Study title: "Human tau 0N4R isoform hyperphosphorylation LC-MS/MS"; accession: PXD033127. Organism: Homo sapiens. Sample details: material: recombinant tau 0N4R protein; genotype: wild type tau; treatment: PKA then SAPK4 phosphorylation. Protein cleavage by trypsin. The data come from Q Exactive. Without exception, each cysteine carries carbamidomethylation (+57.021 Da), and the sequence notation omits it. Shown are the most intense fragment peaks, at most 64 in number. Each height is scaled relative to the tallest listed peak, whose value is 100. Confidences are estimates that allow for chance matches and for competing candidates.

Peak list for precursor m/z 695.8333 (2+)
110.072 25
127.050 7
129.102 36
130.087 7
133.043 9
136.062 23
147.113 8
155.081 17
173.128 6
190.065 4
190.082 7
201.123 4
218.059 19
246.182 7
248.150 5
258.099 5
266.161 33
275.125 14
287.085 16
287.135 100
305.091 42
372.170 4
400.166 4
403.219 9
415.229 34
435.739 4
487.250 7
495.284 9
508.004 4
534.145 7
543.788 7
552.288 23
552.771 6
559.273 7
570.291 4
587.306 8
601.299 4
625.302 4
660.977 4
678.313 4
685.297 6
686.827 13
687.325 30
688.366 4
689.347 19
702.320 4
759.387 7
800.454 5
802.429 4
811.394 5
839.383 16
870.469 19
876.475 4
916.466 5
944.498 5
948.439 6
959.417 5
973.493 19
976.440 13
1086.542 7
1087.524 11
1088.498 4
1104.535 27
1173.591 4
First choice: CGSLGNIHHKPGGG
Assignment confidence: 0.99
Next best: none in contention
Modifications: only the fixed ones
Theoretical neutral mass: 1389.6572 Da
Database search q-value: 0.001
Protein match: Microtubule-associated protein tau (MAPT, P10636)
Location: 639-652
Measured neutral mass: 1389.652 Da
Stretches of unproven order: C1-G2
Ion assignments:
110.072	immonium H
133.043	a(1)
155.081	PG internal
173.128	SL-CO internal
190.065	a(2)
190.082	y(3)
201.123	SL internal
218.059	b(2)
266.161	HK internal
275.125	HH internal
287.135	y(4)
305.091	b(3)
400.166	b(4)-H2O
403.219	HHK internal
415.229	y(5)
487.250	y(10) 2+
543.788	y(11) 2+
552.288	y(6)
552.771	b(10) 2+
587.306	y(12) 2+
601.299	b(11) 2+
685.297	b(7)-NH3
686.827	prec-H2O 2+
687.325	prec-NH3 2+
689.347	y(7)
702.320	b(7)
802.429	y(8)
839.383	b(8)
916.466	y(9)
948.439	a(9)
959.417	b(9)-NH3
973.493	y(10)
976.440	b(9)
1104.535	b(10)